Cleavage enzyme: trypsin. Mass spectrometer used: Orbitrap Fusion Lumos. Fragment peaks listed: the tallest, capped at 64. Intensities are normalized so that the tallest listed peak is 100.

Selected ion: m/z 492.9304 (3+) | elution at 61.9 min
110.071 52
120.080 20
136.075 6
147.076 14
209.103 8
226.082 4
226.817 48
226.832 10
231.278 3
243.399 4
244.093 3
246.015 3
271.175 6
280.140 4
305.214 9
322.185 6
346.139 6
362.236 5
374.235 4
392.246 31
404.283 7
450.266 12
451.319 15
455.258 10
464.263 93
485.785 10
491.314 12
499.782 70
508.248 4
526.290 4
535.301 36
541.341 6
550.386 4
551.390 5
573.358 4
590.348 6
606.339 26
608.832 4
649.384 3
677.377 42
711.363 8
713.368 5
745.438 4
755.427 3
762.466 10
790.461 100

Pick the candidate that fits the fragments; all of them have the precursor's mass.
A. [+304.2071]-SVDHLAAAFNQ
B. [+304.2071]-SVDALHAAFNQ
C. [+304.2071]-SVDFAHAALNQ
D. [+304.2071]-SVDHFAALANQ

B, peptide [+304.2071]-SVDALHAAFNQ. A count of matched b and y ions gives 8 for A, 10 for B, 5 for C and 5 for D.

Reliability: 99%
Peak identities: 147.076 is y(1)+, 392.246 is b(1)+, 491.314 is b(2)+, 606.339 is b(3)+, 677.377 is b(4)+, 790.461 is b(5)+, 464.263 is b(6)++, 499.782 is b(7)++, 535.301 is b(8)++, 608.832 is b(9)++, 244.093 is y(2)-NH3+, 455.258 is b(6)-H2O++, 526.290 is b(8)-H2O++, 649.384 is a(4)+, 762.466 is a(5)+, 209.103 is HA internal, 280.140 is HAA internal, 322.185 is ALH internal, 110.071 is imm(H), 120.080 is imm(F), 305.214 is whole tag